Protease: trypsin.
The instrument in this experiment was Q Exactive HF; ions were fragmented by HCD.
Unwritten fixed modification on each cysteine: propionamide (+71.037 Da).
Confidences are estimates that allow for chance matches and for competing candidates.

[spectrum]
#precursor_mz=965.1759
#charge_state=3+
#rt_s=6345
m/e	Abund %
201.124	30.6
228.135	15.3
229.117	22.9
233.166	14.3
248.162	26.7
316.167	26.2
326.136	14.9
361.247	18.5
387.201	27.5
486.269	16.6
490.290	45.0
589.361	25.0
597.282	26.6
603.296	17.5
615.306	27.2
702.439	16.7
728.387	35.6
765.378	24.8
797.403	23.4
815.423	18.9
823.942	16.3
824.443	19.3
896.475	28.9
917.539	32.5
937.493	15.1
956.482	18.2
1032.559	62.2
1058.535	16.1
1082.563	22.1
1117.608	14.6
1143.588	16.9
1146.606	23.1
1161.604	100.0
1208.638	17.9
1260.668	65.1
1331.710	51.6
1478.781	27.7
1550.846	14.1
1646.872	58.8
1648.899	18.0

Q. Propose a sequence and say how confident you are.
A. EVDASLLSVVSFPAFAVEDSQLVELTK (0.99)

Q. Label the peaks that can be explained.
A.
m/z 201.124: a2
m/z 229.117: b2
m/z 248.162: y2
m/z 316.167: int. FPA
m/z 326.136: b3-H2O
m/z 361.247: y3
m/z 490.290: y4
m/z 589.361: y5
m/z 597.282: b6-H2O
m/z 615.306: b6
m/z 702.439: y6
m/z 728.387: b7
m/z 797.403: b8-H2O
m/z 815.423: b8
m/z 823.942: y15 2+
m/z 824.443: y15 2+ isotope
m/z 896.475: b9-H2O
m/z 917.539: y8
m/z 1032.559: y9
m/z 1082.563: b11-H2O
m/z 1143.588: y10-H2O
m/z 1161.604: y10
m/z 1260.668: y11
m/z 1331.710: y12
m/z 1478.781: y13
m/z 1646.872: y15

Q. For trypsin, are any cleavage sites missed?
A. There are none.

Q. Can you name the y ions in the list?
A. y2, y3, y4, y5, y6, y8, y9, y10, y11, y12, y13 and y15.

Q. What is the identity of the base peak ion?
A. m/z: 1161.604 | Ion: y10 | Description: the last 10 residues (EDSQLVELTK), charge 1+